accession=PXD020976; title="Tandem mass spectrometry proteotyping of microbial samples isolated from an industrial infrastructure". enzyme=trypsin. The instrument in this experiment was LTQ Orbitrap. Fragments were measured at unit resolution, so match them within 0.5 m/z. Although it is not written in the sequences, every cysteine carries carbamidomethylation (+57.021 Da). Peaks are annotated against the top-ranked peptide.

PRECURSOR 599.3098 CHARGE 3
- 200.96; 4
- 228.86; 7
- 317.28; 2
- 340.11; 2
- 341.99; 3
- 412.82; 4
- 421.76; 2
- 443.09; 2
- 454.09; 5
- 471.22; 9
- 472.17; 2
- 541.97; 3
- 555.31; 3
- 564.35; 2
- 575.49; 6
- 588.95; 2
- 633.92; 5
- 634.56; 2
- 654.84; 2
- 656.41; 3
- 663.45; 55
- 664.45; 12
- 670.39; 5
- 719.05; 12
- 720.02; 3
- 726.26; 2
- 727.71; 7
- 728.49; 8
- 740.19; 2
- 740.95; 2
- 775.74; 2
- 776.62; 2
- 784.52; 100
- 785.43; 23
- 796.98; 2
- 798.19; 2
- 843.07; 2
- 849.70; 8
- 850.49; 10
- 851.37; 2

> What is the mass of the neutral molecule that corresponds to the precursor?
Multiplying (m/z − 1.00728) by 3 gives a neutral mass of 1794.908 Da.

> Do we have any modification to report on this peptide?
No modification to report.

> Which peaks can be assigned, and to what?
454.09 (y4); 663.45 (y12^2); 727.71 (y13^2); 784.52 (y14^2); 849.70 (y15^2); 228.86 (b2); 341.99 (b3); 471.22 (b4); 200.96 (a2); 719.05 (y13-H2O^2 or y13-NH3^2); 472.17 (b4 M+1)

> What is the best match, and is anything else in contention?
1. PMLEPSALDQLFHAAR (confidence 99%)

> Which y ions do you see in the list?
y4, y12, y13, y14 and y15.